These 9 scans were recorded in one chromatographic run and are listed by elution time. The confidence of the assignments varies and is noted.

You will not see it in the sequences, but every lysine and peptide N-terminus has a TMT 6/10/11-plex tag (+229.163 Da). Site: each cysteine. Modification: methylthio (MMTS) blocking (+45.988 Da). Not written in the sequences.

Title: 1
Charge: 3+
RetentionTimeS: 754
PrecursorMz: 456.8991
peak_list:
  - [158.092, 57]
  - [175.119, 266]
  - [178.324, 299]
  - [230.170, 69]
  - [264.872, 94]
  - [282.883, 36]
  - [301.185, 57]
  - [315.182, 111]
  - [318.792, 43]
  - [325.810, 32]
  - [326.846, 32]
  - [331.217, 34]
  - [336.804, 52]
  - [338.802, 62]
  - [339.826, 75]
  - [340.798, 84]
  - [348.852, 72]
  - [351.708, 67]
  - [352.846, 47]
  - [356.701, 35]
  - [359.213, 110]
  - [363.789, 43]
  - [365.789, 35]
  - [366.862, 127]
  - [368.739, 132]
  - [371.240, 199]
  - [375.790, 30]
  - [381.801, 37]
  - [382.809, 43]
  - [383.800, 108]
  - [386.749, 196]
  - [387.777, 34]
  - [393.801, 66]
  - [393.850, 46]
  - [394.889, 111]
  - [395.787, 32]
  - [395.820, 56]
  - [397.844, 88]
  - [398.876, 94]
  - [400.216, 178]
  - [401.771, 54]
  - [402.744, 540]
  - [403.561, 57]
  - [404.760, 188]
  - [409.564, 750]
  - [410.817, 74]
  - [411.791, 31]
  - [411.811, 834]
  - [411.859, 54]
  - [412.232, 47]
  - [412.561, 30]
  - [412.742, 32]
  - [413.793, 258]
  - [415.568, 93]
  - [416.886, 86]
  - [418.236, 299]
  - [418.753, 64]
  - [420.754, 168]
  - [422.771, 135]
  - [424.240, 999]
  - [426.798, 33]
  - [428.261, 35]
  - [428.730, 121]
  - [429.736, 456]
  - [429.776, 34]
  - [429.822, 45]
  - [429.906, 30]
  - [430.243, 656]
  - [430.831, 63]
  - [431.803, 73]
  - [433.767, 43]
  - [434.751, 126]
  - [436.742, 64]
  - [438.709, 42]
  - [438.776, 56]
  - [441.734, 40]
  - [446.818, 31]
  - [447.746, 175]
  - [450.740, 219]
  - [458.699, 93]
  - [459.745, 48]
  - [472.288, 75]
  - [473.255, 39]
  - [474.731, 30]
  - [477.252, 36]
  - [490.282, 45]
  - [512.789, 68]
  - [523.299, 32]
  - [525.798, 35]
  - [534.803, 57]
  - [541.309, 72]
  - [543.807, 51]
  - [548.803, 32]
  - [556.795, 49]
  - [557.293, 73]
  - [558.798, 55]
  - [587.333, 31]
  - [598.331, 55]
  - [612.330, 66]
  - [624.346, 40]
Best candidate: ENRTS[Phospho]TPVR
ID confidence: 50%
Alternative assignments: ENRT[Phospho]STPVR (30%); another sequence or form (20%)
The fragments leave the site open.
Matched peaks (first sequence): 158.092 is y1-NH3 | 175.119 is y1 | 230.170 is whole tag | 315.182 is b3²⁺ | 331.217 is a1 | 356.701 is b4-H2O²⁺ | 359.213 is b1 | 371.240 is y3 | 400.216 is b5-H3PO4²⁺ | 424.240 is p-H3PO4³⁺ | 450.740 is b6-H3PO4²⁺ | 472.288 is y4 | 473.255 is b2 | 541.309 is y5-H3PO4 | 548.803 is b8-H3PO4²⁺ | 612.330 is b3-NH3

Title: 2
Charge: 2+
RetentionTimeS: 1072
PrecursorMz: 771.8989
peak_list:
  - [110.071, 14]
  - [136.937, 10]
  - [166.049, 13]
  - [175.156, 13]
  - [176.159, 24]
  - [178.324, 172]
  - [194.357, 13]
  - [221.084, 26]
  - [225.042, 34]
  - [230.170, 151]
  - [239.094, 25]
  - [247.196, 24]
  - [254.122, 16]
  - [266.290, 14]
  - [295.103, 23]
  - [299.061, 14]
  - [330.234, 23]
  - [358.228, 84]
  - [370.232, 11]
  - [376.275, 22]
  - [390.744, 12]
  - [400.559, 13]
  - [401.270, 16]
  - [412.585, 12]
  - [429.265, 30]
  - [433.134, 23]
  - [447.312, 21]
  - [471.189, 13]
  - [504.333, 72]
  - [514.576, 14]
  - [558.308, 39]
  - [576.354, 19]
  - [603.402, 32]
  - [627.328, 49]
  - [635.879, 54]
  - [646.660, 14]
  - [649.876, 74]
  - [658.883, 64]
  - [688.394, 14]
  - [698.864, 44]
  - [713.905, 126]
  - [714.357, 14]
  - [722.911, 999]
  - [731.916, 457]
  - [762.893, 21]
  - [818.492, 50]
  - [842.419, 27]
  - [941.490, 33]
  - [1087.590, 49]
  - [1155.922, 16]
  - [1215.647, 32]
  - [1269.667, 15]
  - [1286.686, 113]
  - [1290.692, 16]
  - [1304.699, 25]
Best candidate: QAES[Phospho]SQVKQ
ID confidence: 95%
Error: -1.5 ppm; Matched intensity: 54%; Stretches of unproven order: S5-Q6
Matched peaks: 230.170 is whole tag | 330.234 is a1 | 358.228 is b1 | 401.270 is a2 | 429.265 is b2 | 504.333 is y2 | 558.308 is b3 | 603.402 is y3 | 627.328 is b4-H3PO4 | 649.876 is b8-H3PO4²⁺ | 698.864 is b8²⁺ | 714.357 is b5-H3PO4 | 722.911 is p-H3PO4²⁺ | 762.893 is p-H2O²⁺ | 818.492 is y5 | 842.419 is b6-H3PO4 | 941.490 is b7-H3PO4 | 1087.590 is y8-H3PO4

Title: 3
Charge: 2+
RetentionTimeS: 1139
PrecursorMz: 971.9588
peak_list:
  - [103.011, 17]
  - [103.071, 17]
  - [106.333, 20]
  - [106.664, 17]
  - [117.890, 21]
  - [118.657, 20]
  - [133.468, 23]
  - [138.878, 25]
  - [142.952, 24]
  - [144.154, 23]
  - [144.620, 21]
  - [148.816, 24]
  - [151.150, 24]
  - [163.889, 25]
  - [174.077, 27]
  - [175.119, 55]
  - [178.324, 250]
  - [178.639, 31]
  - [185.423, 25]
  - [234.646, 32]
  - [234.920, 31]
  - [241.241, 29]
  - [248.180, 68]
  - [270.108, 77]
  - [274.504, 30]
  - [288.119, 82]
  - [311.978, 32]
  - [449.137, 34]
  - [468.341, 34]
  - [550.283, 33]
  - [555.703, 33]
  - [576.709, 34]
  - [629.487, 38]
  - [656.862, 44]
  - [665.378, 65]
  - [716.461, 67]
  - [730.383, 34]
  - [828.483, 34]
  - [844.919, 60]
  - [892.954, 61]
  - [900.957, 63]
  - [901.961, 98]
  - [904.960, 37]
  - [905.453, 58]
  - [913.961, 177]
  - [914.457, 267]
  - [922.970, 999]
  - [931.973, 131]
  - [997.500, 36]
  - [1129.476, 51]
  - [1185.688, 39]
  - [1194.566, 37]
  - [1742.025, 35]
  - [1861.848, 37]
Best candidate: none found

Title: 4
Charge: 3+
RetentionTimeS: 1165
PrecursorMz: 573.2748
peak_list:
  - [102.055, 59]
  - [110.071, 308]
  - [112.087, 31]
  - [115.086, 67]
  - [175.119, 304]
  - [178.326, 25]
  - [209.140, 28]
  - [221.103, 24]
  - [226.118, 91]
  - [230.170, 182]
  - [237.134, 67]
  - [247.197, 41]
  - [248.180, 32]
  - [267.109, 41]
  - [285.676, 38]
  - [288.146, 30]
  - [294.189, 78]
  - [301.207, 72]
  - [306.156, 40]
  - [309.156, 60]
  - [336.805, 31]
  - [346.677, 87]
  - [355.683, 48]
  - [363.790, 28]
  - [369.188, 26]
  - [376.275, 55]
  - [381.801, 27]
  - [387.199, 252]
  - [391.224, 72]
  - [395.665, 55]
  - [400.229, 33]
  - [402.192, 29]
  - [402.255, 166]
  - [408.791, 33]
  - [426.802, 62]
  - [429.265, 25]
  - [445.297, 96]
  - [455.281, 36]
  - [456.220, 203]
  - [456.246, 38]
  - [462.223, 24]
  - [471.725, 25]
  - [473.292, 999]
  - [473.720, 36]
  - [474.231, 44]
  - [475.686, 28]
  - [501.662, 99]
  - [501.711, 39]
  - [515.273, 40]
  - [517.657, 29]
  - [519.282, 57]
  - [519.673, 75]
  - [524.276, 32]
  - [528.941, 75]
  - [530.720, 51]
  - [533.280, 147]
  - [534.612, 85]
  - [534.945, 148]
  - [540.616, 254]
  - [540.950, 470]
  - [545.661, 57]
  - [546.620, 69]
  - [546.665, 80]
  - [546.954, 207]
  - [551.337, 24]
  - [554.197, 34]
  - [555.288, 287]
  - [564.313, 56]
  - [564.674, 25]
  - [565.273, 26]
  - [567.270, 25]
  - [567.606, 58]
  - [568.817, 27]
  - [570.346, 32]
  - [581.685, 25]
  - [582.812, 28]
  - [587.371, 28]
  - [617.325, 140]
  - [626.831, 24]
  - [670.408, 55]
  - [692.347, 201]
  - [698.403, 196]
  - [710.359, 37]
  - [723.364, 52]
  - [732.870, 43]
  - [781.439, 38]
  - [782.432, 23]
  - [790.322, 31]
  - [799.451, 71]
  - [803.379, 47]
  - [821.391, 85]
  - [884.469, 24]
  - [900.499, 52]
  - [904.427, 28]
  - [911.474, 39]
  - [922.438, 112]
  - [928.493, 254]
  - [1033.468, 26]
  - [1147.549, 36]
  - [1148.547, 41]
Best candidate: unassigned

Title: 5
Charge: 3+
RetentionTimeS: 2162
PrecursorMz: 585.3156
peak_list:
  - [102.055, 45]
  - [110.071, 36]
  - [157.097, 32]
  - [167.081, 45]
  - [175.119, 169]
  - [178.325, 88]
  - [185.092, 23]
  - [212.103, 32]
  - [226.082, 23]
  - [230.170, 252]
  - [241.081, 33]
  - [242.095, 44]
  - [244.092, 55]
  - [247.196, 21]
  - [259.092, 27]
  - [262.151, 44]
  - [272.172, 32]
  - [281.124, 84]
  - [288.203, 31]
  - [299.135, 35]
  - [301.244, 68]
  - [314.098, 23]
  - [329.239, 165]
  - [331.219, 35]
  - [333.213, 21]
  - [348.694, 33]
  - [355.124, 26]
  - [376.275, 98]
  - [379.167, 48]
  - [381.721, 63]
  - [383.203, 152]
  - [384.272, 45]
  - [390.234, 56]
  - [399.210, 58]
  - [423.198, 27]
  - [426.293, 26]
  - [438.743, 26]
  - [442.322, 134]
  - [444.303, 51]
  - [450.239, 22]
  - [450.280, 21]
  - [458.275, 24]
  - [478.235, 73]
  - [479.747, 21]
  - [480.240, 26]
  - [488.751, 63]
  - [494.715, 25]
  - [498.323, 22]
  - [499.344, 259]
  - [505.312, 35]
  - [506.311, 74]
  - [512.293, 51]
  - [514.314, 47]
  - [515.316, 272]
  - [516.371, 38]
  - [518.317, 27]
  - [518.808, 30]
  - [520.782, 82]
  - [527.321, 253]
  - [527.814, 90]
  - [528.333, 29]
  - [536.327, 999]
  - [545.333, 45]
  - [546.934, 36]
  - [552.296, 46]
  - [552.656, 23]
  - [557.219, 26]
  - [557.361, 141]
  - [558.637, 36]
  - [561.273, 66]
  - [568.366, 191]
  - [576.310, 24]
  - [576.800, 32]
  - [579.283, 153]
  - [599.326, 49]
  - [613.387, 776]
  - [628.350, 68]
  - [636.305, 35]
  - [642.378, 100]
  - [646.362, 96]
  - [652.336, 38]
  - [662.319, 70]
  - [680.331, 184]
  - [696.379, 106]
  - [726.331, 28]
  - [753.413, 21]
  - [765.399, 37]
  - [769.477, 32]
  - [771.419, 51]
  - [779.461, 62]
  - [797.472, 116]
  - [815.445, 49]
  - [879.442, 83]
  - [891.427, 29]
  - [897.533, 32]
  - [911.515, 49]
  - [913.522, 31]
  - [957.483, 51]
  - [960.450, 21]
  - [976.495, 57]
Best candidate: unknown

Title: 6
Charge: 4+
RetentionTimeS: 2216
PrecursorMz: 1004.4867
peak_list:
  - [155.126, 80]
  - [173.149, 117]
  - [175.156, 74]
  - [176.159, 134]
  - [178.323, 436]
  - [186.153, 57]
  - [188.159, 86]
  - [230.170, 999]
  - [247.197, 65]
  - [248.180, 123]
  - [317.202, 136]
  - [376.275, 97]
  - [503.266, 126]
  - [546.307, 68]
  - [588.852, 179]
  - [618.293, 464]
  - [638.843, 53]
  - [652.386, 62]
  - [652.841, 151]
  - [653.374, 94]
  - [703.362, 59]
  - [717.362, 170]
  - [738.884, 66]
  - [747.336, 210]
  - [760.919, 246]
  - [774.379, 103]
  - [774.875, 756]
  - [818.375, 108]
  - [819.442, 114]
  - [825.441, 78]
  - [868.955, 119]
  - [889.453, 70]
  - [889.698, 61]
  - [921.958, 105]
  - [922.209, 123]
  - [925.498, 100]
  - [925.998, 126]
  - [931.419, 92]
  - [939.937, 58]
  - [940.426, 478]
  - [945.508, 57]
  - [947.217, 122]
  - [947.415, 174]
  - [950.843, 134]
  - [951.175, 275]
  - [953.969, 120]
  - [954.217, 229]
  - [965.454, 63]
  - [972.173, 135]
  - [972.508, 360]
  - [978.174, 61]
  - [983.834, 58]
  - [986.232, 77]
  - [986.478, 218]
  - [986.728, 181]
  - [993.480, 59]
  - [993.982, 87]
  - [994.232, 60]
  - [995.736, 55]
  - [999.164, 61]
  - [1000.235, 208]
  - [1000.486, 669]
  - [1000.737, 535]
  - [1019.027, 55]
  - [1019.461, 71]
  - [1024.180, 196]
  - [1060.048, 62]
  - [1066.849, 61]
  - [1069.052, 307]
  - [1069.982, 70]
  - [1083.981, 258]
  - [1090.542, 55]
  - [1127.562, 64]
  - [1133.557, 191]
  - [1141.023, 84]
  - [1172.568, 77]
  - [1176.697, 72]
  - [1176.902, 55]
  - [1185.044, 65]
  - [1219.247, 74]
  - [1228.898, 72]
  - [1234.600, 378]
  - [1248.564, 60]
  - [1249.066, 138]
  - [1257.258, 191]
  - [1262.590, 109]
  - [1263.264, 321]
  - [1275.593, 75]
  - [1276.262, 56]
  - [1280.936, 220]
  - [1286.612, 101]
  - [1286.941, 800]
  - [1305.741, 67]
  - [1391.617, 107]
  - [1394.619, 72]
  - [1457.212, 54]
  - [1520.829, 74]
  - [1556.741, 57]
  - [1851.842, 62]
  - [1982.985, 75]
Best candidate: unassigned

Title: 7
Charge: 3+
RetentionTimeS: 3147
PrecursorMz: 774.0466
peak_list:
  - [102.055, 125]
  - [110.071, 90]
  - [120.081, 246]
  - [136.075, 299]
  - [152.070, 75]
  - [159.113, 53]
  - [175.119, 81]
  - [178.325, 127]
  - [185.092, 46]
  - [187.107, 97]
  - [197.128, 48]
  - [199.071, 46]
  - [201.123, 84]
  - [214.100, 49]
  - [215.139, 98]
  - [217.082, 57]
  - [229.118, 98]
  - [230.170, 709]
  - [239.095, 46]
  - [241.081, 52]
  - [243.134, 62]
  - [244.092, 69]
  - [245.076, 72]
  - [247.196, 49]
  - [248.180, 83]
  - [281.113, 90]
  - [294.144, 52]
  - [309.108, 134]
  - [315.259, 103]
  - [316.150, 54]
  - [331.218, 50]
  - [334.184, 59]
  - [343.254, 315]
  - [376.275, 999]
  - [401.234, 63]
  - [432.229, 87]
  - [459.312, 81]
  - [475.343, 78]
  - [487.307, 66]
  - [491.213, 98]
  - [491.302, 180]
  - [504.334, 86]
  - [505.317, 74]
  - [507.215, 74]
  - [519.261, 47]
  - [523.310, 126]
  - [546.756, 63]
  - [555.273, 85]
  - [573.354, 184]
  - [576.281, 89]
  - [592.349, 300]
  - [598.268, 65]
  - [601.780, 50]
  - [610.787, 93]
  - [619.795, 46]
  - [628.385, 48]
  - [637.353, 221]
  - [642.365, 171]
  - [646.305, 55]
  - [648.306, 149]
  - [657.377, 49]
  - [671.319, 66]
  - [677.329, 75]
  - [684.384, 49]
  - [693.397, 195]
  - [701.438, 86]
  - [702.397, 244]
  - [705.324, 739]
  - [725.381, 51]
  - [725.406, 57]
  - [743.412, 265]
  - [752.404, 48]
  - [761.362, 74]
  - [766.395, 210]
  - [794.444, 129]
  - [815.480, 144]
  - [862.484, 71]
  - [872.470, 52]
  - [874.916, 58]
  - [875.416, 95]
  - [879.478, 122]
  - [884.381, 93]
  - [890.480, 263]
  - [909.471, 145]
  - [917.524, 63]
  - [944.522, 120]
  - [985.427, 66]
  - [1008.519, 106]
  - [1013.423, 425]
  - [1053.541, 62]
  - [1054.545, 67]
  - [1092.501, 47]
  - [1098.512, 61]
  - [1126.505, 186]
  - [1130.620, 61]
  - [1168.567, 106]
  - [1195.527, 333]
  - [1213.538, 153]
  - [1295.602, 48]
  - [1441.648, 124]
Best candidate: IPSDTFYDNEDTTTDK
ID confidence: 99%
Error: +0.8 ppm; Matched intensity: 38%; Stretches of unproven order: P2-D4, N9-E10
Matched peaks: 102.055 is immonium E | 120.081 is immonium F | 136.075 is immonium Y | 230.170 is whole tag | 315.259 is a1 | 343.254 is b1 | 376.275 is y1 | 491.302 is y2 | 592.349 is y3 | 642.365 is b4 | 693.397 is y4 | 725.406 is b5-H2O | 743.412 is b5 | 794.444 is y5 | 862.484 is a6 | 872.470 is b6-H2O | 890.480 is b6 | 909.471 is y6 | 1053.541 is b7 | 1054.545 is b7+i | 1168.567 is b8

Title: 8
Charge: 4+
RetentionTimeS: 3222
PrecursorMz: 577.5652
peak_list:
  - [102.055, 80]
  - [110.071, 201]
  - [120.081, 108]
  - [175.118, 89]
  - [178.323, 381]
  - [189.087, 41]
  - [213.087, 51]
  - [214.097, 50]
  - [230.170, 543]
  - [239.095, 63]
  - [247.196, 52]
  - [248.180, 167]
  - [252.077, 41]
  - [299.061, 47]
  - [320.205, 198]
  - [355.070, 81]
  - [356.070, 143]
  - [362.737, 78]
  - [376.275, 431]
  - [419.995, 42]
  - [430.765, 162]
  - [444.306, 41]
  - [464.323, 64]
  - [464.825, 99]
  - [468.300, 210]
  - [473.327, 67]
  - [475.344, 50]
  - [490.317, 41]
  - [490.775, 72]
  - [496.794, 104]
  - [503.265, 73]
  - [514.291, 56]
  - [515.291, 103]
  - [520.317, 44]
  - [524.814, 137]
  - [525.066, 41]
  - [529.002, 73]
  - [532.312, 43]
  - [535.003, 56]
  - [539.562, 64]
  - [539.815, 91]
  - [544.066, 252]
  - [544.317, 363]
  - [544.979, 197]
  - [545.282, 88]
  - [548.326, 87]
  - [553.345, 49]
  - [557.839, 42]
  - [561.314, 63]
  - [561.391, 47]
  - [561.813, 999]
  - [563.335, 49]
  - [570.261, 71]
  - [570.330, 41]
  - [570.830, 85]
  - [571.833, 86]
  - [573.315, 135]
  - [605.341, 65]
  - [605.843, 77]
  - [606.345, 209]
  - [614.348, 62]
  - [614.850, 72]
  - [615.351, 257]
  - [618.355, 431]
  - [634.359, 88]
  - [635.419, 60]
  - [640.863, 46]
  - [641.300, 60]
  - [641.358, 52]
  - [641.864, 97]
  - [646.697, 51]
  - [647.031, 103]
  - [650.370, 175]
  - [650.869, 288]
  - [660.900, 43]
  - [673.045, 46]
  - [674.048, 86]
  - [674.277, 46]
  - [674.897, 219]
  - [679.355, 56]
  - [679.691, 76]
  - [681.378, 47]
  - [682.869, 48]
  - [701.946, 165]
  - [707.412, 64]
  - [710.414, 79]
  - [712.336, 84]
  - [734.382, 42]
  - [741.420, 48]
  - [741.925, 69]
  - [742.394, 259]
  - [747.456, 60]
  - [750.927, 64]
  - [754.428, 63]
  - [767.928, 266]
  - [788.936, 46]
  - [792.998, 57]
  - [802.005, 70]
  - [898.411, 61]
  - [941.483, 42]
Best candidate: no peptide assigned

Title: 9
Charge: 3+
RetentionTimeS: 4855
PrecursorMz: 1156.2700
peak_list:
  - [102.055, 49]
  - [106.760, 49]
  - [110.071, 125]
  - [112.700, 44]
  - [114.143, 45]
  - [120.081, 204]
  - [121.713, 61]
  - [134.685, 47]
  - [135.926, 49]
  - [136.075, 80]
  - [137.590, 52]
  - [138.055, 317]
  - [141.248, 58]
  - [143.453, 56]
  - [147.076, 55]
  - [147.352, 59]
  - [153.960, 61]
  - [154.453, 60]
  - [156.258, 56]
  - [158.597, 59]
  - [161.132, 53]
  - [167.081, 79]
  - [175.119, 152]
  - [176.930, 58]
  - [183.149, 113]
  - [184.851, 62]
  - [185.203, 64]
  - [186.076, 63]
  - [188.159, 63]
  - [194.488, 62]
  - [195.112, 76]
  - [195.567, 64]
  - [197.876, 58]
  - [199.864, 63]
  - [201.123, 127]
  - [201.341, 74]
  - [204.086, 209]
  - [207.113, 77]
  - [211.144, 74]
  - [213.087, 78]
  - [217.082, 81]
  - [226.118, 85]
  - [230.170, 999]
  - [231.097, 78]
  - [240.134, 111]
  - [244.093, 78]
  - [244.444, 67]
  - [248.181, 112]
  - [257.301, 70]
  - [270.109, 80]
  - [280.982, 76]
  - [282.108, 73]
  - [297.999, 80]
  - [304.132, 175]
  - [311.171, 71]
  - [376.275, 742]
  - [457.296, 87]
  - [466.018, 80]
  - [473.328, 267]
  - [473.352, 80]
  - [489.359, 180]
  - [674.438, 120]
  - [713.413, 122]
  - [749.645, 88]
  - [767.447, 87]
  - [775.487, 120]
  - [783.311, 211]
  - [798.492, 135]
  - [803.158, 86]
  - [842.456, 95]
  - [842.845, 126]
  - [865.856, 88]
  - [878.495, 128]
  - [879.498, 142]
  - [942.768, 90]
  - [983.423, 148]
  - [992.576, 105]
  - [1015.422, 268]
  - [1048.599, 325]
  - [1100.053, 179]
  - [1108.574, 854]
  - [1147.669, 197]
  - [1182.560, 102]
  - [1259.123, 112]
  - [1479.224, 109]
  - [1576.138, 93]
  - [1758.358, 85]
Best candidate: no peptide assigned

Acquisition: Sample from Mus musculus. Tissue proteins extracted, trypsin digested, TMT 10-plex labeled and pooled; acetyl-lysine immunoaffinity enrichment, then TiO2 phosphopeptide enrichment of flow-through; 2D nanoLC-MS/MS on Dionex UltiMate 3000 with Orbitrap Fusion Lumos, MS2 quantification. Experimental condition: strain: C57BL/6J; material: quadriceps muscle; extract: TiO2 phosphopeptide enrichment (acetyl-lysine flow-through); sex: female; mixed groups: young, aged, aged + Corylin, pooled reference. Digestion enzyme: trypsin. Spectra were acquired on Orbitrap Fusion Lumos.